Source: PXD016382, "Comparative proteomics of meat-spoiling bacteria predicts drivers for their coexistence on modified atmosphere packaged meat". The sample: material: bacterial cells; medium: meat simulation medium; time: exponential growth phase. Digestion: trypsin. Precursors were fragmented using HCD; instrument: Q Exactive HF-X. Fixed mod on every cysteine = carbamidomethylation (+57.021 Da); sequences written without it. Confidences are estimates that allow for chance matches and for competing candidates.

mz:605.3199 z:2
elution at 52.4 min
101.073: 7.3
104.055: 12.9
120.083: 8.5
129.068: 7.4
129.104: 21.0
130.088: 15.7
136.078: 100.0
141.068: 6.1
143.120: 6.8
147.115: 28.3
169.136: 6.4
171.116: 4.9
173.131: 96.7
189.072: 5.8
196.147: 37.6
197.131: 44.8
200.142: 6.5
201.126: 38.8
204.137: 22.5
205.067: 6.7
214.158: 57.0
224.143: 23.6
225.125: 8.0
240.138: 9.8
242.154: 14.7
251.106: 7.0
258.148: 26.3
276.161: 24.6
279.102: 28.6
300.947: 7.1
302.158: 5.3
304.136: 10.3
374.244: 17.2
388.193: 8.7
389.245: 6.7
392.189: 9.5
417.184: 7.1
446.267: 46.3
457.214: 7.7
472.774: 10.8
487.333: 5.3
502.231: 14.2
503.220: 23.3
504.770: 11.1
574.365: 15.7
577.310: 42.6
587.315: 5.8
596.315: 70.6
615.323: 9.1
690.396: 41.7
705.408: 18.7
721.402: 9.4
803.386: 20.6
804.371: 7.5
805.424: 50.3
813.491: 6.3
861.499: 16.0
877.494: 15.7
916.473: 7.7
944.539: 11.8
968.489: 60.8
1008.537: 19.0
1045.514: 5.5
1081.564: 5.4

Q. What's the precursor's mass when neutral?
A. A neutral mass of 1208.625 Da follows from (m/z − 1.00728) × 2.

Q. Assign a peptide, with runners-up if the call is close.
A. QLYDLMGIEK, probability 99%

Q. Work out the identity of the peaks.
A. 101.073 is a1 | 104.055 is imm M | 129.104 is y1-H2O | 130.088 is y1-NH3 | 136.078 is imm Y | 143.120 is internal GI-CO | 147.115 is y1 | 171.116 is internal GI | 189.072 is internal MG | 214.158 is a2 | 224.143 is b2-H2O | 225.125 is b2-NH3 | 242.154 is b2 | 251.106 is internal YD-CO | 258.148 is y2-H2O | 276.161 is y2 | 279.102 is internal YD | 302.158 is internal LMG | 388.193 is b3-NH3 | 389.245 is y3 | 392.189 is internal LYD | 417.184 is internal DLMG | 446.267 is y4 | 503.220 is b4-NH3 | 577.310 is y5 | 596.315 is prec-H2O++ | 615.323 is b5-H2O | 690.396 is y6 | 803.386 is b7-H2O | 804.371 is b7-NH3 | 805.424 is y7 | 916.473 is b8-H2O | 968.489 is y8 | 1045.514 is b9-H2O
Probably co-isolated: SIM[Oxidation]GVMSLGIGK (2+), giving 201.126 is b2 | 204.137 is y2 | 374.244 is y4 | 487.333 is y5 | 574.365 is y6 | 705.408 is y7 | 861.499 is y9 | 1008.537 is y10